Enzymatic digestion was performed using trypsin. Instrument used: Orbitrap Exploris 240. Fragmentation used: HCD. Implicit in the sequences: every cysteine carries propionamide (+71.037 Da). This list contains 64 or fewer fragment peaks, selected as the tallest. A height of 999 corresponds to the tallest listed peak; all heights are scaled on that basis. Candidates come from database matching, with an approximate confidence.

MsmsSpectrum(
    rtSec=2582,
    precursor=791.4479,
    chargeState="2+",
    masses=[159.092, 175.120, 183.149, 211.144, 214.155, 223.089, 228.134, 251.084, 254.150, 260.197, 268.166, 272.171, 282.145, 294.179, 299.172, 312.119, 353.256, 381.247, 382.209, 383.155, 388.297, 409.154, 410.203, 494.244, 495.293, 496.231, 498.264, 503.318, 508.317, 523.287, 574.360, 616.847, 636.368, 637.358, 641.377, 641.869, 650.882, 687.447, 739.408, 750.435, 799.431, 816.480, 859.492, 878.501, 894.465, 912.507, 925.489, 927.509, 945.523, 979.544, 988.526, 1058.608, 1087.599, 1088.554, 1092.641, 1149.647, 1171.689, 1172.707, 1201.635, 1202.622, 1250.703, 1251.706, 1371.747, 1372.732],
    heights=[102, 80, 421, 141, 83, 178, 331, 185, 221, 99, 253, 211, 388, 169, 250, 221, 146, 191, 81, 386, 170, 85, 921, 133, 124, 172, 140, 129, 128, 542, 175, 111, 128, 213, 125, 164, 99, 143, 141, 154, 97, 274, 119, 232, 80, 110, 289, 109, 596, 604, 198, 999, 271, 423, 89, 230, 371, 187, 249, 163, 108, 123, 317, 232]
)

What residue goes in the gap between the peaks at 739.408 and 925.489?
The two peaks differ by 186.081; this matches tryptophan (W), residue mass 186.079.

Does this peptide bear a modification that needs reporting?
The answer is no.

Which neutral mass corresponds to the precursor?
1580.881 Da, the result of (m/z minus 1.00728) times 2.

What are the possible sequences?
PIGLLYWQLPEPR
Match confidence: 90%
Next best: n/a

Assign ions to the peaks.
159.092 is immonium W, 175.120 is y1, 183.149 is a2, 211.144 is b2, 268.166 is b3, 272.171 is y2, 353.256 is a4, 381.247 is b4, 498.264 is y4, 739.408 is y6, 925.489 is y7, 1088.554 is y8, 1201.635 is y9, 1371.747 is y11